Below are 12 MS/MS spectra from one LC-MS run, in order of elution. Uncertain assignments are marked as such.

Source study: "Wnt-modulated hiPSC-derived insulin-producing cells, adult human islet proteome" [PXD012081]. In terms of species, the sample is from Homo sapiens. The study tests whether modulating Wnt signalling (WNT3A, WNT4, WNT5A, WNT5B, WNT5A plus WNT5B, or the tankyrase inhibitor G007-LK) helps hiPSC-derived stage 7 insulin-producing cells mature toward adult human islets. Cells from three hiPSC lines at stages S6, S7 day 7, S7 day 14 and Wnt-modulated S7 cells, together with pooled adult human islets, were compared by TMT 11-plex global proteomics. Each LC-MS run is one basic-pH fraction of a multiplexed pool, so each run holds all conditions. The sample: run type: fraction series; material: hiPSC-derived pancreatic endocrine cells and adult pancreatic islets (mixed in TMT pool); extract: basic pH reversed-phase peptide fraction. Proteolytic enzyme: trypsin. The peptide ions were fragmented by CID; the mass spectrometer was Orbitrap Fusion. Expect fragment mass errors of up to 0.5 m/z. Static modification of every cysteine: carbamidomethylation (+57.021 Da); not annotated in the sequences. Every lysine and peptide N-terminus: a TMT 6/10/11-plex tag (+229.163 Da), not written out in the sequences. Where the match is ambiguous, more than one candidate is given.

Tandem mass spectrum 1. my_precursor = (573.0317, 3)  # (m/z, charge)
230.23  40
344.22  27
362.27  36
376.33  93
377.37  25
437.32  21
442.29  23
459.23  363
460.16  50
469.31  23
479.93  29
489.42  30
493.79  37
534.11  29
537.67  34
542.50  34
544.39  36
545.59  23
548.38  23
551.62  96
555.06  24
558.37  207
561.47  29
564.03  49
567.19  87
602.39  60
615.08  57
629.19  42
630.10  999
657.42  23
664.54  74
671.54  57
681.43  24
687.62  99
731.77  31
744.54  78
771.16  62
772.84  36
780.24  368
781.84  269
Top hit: NN(deam)GKIELIK
Probability: 98%
Peak identities: 344.22 b1; 376.33 y1; 377.37 y1+i; 437.32 b4^2; 459.23 b2; 460.16 b2+i; 489.42 y2; 493.79 b5^2; 558.37 b6^2; 567.19 parent-18^3; 602.39 y3; 615.08 b7^2; 630.10 y7^2; 671.54 b8^2; 687.62 y8^2

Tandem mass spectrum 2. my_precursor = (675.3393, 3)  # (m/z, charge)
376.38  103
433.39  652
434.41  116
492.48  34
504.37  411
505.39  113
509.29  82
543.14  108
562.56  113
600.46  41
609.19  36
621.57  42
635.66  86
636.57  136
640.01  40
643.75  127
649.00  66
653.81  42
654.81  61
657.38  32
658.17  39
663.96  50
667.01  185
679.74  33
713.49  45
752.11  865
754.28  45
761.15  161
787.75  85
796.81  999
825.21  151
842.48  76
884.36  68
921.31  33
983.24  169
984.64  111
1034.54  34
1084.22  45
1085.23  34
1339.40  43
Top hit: N(deam)NDFYVTGESYAGK
Probability: 55%
Next best: NN(deam)DFYVTGESYAGK 40%
Peak identities, assuming the first: 376.38 y1; 433.39 y2; 434.41 y2+i; 504.37 y3; 505.39 y3+i; 543.14 b7^2; 635.66 b9^2; 643.75 y10-17^2 or y10-18^2; 752.11 b11-18^2; 754.28 y5; 761.15 b11^2; 787.75 b12-18^2 or b12-17^2; 796.81 b12^2; 825.21 b13^2; 884.36 b5; 983.24 b6

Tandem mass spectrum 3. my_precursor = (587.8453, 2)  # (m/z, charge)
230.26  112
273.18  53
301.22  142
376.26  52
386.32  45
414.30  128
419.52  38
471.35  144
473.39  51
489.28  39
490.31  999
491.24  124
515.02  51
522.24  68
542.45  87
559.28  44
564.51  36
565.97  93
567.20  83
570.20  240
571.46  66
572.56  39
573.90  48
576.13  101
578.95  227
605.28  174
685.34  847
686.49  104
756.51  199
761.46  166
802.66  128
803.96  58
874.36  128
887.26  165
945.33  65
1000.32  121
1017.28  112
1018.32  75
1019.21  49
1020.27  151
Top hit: ALGVN(deam)AMLR
Probability: 99%
Peak identities: 273.18 a1; 301.22 b1; 386.32 a2; 414.30 b2; 471.35 b3; 473.39 y4-17; 490.31 y4; 491.24 y4+i; 542.45 a4; 570.20 b4; 578.95 parent-18^2; 605.28 y5; 685.34 b5; 686.49 b5+i; 756.51 b6; 761.46 y7; 874.36 y8; 887.26 b7; 1000.32 b8

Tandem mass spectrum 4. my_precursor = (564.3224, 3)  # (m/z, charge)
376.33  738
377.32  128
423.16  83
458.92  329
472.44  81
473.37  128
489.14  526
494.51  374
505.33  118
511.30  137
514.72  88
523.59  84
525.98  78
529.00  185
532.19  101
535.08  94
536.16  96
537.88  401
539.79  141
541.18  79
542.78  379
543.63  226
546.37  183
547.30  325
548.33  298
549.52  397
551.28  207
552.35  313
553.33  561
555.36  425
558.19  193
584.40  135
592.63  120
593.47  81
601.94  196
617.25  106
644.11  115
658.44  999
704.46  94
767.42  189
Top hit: CLN(deam)NLAASQLK
Probability: 30%
Next best: CLNN(deam)LAASQLK 5%
Peak identities, assuming the first: 376.33 y1; 377.32 y1+i; 423.16 b5^2; 458.92 b6^2; 489.14 y2; 494.51 b7^2; 601.94 b9^2; 617.25 y3; 658.44 b10^2; 704.46 y4

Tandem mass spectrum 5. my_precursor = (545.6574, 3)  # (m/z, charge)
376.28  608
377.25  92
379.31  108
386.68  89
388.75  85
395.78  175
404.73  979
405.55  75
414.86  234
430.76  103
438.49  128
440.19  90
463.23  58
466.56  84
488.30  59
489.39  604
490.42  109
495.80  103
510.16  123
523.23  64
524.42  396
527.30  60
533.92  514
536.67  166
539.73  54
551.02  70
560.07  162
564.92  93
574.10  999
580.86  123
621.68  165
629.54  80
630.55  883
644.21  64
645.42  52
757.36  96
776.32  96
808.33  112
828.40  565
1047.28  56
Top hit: QSALM(ox)VN(deam)GVLK
Probability: 95%
Peak identities: 376.28 y1; 377.25 y1+i; 388.75 b5^2; 430.76 y6^2; 438.49 b6^2; 488.30 a3; 489.39 y2; 490.42 y2+i; 495.80 b7^2; 524.42 b8^2; 539.73 parent-18^3; 564.92 b9-18^2; 574.10 b9^2; 629.54 b4; 630.55 b10^2; 776.32 b5

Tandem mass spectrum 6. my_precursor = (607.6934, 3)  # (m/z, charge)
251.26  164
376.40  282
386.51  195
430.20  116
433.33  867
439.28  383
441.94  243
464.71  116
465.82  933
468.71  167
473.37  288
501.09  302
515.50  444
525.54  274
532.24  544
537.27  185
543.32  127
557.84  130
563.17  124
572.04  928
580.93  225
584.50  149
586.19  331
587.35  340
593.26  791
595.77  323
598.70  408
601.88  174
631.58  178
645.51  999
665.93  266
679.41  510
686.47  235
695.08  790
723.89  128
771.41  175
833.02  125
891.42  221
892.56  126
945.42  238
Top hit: RN(deam)SLGGDVLFVGK
Probability: 90%
Peak identities: 251.26 b2^2; 376.40 y1; 433.33 y2; 465.82 b7^2; 473.37 a2; 501.09 b2; 515.50 b8^2; 532.24 y3 or y8^2; 572.04 b9^2; 601.88 parent-18^3; 645.51 b10^2; 679.41 y4; 695.08 b11^2; 723.89 b12^2; 891.42 y6; 892.56 y6+i

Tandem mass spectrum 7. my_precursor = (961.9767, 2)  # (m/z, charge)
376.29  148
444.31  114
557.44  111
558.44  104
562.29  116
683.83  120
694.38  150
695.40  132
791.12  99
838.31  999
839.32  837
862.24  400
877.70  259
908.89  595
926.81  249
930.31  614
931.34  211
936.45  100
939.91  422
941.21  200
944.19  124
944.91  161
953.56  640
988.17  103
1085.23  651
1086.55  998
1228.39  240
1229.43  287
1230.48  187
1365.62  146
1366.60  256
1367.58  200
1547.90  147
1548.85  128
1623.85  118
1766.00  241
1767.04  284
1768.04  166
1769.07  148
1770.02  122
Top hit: AFNSSSFN(deam)SNTFLTR
Probability: 60%
Peak identities: 562.29 b3; 838.31 y7; 936.45 y8-17; 1085.23 b8

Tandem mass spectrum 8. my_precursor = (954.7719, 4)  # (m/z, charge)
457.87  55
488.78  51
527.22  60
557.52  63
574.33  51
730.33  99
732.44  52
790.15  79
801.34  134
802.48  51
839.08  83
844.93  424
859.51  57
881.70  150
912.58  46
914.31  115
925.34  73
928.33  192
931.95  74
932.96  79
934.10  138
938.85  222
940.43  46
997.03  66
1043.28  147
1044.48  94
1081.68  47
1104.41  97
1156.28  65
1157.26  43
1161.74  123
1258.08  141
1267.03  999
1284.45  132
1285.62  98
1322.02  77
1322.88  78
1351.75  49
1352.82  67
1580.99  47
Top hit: TQDGVALEIQPLNSQEGIDN(deam)EEKDKK
Probability: 90%
Peak identities: 574.33 b3; 730.33 b5; 732.44 y6^2; 801.34 b6; 802.48 b6+i; 844.93 y16^3; 881.70 y17-18^3 or y17-17^3; 912.58 b15^2; 914.31 b7; 925.34 y18^3; 1043.28 b8; 1044.48 b8+i; 1081.68 y23^3; 1104.41 y13^2; 1156.28 b9; 1157.26 b9+i; 1161.74 y14^2; 1258.08 y16-17^2 or y16-18^2; 1267.03 y16^2; 1284.45 b10; 1285.62 b10+i

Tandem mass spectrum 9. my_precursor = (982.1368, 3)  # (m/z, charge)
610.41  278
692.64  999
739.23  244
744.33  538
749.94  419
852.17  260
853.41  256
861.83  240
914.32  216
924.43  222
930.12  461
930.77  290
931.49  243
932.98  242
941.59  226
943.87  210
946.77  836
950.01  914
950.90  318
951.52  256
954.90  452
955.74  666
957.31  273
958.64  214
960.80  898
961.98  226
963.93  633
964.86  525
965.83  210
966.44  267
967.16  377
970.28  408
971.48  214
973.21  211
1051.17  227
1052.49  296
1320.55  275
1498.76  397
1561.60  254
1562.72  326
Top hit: NDITAWQECVN(deam)NSMAQLEHQAVR
Probability: 40%
Next best: NDITAWQECVNNSMAQ(deam)LEHQAVR 35%; NDITAWQECVNN(deam)SMAQLEHQAVR 5%
Peak identities, assuming the first: 610.41 y5; 692.64 y12^2; 739.23 y6; 744.33 b5; 749.94 y13^2; 943.87 y16^2; 1498.76 y13; 1561.60 b11

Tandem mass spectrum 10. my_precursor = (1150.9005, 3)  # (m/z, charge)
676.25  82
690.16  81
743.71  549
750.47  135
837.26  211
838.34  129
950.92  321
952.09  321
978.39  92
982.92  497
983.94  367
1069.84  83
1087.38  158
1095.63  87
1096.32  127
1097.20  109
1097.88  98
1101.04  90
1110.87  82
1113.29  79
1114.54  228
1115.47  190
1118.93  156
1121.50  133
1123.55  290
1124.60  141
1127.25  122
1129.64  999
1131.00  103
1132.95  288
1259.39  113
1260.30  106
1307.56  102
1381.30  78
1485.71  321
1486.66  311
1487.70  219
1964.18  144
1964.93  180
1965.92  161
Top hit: YKVEYPIM(ox)YSTDPEN(deam)GHIFNCIQR with an M+1 precursor
Probability: 70%
Peak identities: 676.25 b7^2; 690.16 y5; 743.71 y12^2; 750.47 b2; 837.26 y6; 838.34 y6+i; 978.39 b4; 982.92 b12^2; 1087.38 y8; 1096.32 b14^2; 1123.55 b5-18; 1259.39 y10; 1260.30 y10+i; 1307.56 b18^2; 1485.71 y12; 1486.66 y12+i

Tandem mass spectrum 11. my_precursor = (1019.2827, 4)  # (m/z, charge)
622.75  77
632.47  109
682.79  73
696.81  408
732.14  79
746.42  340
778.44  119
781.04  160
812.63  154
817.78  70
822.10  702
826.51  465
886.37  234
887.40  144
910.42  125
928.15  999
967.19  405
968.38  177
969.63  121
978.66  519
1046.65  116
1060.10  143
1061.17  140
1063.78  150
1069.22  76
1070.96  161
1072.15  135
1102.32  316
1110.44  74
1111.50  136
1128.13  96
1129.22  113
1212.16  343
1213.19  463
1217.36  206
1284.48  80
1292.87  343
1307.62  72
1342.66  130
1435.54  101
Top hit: unknown

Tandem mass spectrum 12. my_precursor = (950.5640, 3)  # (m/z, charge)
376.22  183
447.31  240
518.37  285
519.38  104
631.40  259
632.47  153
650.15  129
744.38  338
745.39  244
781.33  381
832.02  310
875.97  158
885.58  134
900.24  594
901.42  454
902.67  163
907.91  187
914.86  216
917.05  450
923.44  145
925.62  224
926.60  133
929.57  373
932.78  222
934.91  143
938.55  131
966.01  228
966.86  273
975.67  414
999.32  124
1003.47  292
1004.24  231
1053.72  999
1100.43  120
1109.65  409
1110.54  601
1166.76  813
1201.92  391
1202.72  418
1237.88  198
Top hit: KAVQLTQ(deam)AM(ox)DTSTVGVLLAAK
Probability: 85%
Next best: KAVQ(deam)LTQAM(ox)DTSTVGVLLAAK 5%
Peak identities, assuming the first: 376.22 y1; 447.31 y2; 518.37 y3; 519.38 y3+i; 631.40 y4; 744.38 y5; 781.33 b10^2; 832.02 b11^2; 875.97 y15^2 or b12^2; 885.58 b4; 917.05 b13-18^2; 975.67 b14^2; 1053.72 b16^2; 1110.54 b17^2; 1166.76 b18^2; 1201.92 b19^2; 1237.88 b20^2